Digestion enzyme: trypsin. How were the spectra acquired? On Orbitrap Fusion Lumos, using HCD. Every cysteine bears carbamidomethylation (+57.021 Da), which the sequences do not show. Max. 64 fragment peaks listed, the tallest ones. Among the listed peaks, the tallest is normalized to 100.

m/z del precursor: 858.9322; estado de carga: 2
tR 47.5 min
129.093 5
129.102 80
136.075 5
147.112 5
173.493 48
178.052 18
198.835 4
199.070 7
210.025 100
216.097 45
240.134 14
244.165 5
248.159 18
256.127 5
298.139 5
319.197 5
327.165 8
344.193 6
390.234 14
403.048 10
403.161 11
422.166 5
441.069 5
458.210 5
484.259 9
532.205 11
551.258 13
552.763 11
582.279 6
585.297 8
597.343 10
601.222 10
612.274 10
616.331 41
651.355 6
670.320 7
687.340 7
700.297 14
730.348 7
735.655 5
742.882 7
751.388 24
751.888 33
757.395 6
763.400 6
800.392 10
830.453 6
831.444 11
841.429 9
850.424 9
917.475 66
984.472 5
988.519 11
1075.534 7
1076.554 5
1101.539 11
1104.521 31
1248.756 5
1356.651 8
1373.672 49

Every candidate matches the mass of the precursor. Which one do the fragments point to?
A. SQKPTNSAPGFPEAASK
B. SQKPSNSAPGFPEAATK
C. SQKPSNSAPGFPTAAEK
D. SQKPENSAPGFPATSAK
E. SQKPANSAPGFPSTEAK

B, which is SQKPSNSAPGFPEAATK. The counts of b and y ions that match are 6 for A, 16 for B, 13 for C, 6 for D and 6 for E.

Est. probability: 99%
Labelled peaks: y1-H2O = 129.102 | y9 = 917.475 | y14 = 1373.672 | b2 = 216.097 | y6 = 616.331 | y15++ isotope = 751.888 | y15++ = 751.388 | y2 = 248.159 | y4 = 390.234 | y10 = 988.519 | b11 = 1101.539 | b8 = 800.392 | prec-NH3++ = 850.424 | y14-NH3 = 1356.651 | b3-NH3 = 327.165 | y15-NH3++ = 742.882 | y14++ = 687.340 | b2-NH3 = 199.070 | y11 = 1075.534 | b3 = 344.193 | y7 = 763.400 | y1 = 147.112 | internal-PEA = 298.139 | y3 = 319.197